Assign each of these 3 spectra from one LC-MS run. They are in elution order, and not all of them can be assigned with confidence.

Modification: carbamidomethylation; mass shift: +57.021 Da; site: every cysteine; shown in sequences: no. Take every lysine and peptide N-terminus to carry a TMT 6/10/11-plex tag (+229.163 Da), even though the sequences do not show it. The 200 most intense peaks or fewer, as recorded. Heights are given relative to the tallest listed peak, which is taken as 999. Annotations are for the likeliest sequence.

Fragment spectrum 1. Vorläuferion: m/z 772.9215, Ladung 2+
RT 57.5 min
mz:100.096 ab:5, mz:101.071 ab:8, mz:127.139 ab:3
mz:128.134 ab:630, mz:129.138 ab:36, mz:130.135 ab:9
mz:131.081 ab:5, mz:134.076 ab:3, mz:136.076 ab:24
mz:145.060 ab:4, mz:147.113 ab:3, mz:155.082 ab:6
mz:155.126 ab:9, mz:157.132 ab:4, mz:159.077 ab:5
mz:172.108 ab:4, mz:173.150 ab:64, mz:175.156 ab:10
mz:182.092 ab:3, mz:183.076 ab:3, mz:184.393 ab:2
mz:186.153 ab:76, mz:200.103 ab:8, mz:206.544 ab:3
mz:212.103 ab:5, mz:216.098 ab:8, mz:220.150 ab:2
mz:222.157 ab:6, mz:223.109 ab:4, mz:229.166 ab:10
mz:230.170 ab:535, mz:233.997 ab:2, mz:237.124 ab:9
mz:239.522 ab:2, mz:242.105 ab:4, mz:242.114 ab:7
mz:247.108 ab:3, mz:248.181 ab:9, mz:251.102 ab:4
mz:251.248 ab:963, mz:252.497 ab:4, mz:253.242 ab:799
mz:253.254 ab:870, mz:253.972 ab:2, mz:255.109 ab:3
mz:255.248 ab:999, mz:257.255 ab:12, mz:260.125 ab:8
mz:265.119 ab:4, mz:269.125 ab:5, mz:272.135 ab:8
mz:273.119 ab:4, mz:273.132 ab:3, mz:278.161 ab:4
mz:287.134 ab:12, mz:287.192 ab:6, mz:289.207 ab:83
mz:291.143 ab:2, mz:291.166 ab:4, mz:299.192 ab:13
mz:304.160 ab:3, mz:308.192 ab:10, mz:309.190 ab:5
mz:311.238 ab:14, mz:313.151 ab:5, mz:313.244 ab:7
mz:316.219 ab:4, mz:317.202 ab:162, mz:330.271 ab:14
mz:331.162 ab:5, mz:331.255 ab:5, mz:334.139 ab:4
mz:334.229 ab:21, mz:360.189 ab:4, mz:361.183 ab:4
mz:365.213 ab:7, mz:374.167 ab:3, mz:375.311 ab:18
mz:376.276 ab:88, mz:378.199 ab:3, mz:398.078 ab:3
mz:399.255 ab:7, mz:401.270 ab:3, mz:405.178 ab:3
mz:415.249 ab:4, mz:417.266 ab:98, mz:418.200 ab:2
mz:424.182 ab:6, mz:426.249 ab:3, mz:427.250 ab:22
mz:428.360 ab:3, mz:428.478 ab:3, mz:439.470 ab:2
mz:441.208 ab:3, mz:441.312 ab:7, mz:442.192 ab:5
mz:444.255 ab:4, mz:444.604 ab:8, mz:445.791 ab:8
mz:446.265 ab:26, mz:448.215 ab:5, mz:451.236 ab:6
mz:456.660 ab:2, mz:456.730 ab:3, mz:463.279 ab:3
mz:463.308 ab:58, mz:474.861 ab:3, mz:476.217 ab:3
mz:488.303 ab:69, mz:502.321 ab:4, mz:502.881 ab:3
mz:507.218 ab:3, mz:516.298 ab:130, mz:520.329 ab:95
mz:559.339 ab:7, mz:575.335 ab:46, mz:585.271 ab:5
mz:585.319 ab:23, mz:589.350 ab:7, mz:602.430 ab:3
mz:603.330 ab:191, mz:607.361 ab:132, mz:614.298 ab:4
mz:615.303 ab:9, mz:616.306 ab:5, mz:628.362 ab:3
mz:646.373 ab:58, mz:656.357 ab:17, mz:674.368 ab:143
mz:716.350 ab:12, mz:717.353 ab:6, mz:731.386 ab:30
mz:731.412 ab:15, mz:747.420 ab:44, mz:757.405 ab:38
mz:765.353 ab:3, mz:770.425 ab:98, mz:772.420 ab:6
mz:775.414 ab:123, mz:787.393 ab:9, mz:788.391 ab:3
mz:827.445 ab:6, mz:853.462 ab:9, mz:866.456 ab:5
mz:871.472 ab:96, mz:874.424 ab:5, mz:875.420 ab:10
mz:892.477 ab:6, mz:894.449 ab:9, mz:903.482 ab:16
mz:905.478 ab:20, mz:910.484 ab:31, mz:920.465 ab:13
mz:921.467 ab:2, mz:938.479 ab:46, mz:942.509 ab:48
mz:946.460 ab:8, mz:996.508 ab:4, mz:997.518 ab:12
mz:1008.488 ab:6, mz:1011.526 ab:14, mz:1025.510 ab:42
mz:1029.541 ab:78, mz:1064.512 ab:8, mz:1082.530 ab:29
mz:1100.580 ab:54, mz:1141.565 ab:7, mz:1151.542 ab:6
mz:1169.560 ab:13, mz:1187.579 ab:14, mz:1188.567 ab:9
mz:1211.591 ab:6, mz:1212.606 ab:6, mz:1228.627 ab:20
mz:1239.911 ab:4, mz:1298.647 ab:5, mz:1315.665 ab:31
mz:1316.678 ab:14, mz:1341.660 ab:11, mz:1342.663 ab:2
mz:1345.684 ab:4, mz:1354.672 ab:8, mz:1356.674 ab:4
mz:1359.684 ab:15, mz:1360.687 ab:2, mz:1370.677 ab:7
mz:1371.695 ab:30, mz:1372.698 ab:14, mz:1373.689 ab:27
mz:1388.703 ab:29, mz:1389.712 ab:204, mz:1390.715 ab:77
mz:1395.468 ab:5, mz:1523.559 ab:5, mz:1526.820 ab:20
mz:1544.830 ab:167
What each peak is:
101.071  Q immonium
127.139  reporter ion
128.134  reporter ion
129.138  reporter ion
130.135  reporter ion
136.076  Y immonium
230.170  cleaved tag
242.114  internal SAT-H2O
260.125  internal SAT
269.125  internal QAS-H2O
287.134  internal QAS
289.207  a1
317.202  b1
331.162  internal ASAT
376.276  y1
417.266  a2
427.250  b2-H2O
463.308  y2
488.303  a3
502.321  y3-H2O
516.298  b3
520.329  y3
575.335  a4
585.319  b4-H2O
589.350  y4-H2O
603.330  b4
607.361  y4
646.373  a5
656.357  b5-H2O
674.368  b5
747.420  a6
757.405  b6-H2O
770.425  y5
775.414  b6
853.462  y6-H2O
871.472  y6
910.484  a7
920.465  b7-H2O
921.467  b7-H2O isotope
938.479  b7
942.509  y7
997.518  a8
1008.488  b8-NH3
1011.526  y8-H2O
1025.510  b8
1029.541  y8
1064.512  b9-H2O
1082.530  b9
1100.580  y9
1141.565  a10
1169.560  b10
1228.627  y10
1544.830  parent
Peptide candidates:
- SQASATYSGSK 0.99
Precursor error: +2.4 ppm
Bonds covered: 10 of 10
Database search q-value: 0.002

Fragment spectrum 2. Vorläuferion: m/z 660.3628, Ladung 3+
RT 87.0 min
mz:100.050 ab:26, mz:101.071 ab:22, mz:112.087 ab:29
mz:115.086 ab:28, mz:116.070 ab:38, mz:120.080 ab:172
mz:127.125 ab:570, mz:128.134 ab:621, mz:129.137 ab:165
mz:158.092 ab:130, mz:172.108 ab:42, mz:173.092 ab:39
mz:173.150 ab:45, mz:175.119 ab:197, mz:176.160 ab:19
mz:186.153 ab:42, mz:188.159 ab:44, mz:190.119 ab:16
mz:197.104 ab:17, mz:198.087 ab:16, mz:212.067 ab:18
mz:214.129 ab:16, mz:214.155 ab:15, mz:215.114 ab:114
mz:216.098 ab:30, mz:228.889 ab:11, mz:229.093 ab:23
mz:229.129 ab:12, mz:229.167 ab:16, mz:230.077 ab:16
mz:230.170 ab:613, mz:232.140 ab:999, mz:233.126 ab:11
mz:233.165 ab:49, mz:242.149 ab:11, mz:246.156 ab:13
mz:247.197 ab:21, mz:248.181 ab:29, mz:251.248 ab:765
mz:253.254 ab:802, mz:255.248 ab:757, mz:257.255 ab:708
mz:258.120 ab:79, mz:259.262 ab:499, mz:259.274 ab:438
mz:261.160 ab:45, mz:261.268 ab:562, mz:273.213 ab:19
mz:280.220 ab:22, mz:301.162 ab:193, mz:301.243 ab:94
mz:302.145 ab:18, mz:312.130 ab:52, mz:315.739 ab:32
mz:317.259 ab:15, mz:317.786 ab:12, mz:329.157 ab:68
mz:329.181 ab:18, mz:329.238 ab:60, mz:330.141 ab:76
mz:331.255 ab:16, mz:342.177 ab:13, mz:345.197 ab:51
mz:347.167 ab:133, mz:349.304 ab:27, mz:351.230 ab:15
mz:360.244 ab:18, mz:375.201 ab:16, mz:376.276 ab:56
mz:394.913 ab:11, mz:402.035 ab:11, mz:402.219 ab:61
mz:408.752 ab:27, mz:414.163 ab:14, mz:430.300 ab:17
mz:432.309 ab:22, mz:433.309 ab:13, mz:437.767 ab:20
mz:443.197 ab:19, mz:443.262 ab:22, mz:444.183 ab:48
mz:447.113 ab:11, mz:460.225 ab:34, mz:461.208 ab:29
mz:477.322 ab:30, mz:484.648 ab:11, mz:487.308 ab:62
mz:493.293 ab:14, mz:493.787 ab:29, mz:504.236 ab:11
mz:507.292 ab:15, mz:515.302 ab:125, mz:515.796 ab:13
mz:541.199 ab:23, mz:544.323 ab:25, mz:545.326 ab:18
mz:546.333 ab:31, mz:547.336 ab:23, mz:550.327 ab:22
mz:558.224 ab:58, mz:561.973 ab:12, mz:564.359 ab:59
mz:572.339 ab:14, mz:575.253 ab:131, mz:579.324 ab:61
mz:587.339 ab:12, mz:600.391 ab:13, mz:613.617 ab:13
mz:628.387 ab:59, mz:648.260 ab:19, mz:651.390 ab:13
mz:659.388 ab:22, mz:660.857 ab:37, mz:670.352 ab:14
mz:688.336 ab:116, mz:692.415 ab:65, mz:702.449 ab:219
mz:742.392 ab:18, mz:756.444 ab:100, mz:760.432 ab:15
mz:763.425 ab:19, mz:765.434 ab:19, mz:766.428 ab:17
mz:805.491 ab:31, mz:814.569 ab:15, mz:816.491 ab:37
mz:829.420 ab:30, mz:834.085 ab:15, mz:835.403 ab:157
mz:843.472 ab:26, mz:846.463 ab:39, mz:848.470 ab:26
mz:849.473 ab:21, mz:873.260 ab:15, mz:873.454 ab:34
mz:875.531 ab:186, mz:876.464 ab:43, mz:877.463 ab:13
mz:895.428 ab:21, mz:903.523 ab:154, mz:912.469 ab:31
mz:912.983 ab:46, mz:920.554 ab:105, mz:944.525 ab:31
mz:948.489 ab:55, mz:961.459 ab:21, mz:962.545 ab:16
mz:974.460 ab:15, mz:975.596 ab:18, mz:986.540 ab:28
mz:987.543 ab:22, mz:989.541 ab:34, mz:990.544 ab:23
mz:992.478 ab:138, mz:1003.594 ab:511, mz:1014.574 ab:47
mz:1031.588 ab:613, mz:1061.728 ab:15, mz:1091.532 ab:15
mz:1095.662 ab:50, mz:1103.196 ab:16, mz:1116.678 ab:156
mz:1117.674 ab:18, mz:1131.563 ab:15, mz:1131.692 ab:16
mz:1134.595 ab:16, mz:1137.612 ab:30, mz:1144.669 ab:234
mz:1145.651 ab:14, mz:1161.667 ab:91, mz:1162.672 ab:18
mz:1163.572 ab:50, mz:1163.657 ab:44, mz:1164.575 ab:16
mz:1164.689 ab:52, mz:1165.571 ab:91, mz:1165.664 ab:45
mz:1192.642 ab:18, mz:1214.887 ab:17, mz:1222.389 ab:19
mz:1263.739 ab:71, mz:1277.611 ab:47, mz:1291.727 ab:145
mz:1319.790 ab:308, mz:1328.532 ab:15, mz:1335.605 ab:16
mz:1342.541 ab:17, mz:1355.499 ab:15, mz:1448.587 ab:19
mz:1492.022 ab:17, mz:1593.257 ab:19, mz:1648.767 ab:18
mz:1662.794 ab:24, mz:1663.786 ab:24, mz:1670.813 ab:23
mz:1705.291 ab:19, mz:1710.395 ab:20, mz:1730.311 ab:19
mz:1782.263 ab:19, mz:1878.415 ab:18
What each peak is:
101.071  Q immonium
112.087  R-NH3 immonium
120.080  F immonium
127.125  reporter ion
128.134  reporter ion
129.137  reporter ion
158.092  y1-NH3
175.119  y1
214.129  y2-H2O
215.114  y2-NH3
230.170  cleaved tag
232.140  y2
329.157  y3-H2O
329.181  internal SQL
330.141  y3-NH3
342.177  internal INN
347.167  y3
375.201  internal FIN
408.752  b3 2+
443.197  y4-H2O
443.262  b4-H2O 2+
444.183  y4-NH3
461.208  y4
507.292  b5-H2O 2+
558.224  y5-NH3
575.253  y5
688.336  y6
702.449  b2
816.491  b3
835.403  y7
875.531  a4
903.523  b4
948.489  y8
1003.594  a5
1014.574  b5-NH3
1031.588  b5
1116.678  a6
1117.674  a6 isotope
1144.669  b6
1163.572  y10
1164.575  y10 isotope
1263.739  a7
1277.611  y11
1291.727  b7
Peptide candidates:
- KDNSQLFINNN[+0.9840]GR 0.98
Precursor error: +1.4 ppm
Bonds covered: 11 of 12
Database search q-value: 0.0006
Protein: Ig-like domain-containing protein (MGAL_10B033035, A0A8B6EE65)
Residues: 257-269

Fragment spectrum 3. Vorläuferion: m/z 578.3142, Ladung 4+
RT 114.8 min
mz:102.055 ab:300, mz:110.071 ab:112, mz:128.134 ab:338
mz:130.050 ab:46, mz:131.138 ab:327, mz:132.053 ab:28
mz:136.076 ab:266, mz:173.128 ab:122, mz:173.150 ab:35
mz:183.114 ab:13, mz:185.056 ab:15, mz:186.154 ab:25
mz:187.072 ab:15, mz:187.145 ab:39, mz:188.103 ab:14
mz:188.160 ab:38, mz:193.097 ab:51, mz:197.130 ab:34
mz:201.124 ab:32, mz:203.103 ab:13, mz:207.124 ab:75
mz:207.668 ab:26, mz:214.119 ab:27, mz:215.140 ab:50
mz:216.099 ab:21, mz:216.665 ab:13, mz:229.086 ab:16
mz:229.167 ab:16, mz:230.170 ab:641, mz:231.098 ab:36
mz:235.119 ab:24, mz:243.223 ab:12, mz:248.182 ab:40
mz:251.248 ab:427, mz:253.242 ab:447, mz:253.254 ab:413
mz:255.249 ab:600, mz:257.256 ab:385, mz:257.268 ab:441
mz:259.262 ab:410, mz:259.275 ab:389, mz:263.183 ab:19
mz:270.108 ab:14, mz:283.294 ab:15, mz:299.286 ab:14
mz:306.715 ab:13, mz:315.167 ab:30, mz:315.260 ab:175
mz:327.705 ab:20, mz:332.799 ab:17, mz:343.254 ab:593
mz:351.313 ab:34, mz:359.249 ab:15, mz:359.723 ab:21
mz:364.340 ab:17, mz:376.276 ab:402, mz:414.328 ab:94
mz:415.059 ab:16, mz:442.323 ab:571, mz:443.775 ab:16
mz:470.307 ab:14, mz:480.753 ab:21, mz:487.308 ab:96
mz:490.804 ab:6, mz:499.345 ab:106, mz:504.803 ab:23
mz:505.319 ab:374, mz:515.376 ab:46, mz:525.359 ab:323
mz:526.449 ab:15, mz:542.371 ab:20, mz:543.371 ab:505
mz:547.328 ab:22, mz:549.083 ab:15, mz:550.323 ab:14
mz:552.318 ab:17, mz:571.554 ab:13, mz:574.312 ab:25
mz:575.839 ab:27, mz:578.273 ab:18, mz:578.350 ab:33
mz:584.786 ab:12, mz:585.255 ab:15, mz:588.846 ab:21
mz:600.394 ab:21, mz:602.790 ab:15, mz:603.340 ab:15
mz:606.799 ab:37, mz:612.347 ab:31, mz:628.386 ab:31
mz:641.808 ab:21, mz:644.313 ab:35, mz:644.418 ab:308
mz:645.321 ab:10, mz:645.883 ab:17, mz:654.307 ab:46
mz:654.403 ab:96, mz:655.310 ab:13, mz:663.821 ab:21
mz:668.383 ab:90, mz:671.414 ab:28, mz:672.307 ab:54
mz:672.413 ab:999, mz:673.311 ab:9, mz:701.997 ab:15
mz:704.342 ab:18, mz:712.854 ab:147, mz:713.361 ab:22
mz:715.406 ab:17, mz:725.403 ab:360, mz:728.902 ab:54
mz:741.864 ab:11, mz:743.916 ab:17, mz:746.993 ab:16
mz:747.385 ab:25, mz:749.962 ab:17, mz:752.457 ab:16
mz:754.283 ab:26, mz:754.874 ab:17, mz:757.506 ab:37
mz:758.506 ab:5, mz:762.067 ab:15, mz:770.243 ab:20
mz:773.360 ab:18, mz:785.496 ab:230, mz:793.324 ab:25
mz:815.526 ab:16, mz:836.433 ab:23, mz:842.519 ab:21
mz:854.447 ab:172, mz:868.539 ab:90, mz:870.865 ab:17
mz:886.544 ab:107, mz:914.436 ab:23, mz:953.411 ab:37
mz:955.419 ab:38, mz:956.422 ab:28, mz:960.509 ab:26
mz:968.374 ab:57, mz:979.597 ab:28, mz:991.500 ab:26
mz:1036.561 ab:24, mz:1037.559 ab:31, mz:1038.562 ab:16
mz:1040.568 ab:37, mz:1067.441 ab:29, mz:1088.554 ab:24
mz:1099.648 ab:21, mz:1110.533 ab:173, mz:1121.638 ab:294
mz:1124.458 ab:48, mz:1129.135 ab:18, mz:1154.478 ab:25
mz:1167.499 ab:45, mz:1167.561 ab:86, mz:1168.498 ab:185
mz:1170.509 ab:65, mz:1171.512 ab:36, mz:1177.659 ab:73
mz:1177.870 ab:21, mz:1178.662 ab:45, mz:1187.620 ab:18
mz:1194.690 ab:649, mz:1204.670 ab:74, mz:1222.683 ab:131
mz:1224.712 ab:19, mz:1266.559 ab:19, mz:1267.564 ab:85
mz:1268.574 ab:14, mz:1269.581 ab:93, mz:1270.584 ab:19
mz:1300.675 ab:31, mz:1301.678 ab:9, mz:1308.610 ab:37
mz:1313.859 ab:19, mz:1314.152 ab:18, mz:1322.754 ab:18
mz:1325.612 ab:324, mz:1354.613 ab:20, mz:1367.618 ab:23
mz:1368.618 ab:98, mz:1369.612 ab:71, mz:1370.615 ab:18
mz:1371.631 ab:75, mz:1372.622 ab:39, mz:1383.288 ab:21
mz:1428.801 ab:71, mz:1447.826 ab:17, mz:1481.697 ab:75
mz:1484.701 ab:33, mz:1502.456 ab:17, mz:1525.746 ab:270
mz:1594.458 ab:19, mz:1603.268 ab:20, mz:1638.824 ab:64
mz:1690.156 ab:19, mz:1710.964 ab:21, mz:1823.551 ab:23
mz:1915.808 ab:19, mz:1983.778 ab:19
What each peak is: nothing assigned
Peptide candidates: no reliable match

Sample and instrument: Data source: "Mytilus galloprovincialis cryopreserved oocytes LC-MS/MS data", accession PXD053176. Sampled organism(s): Mytilus galloprovincialis. The proteins underwent trypsin digestion. Which instrument? LTQ Orbitrap Elite.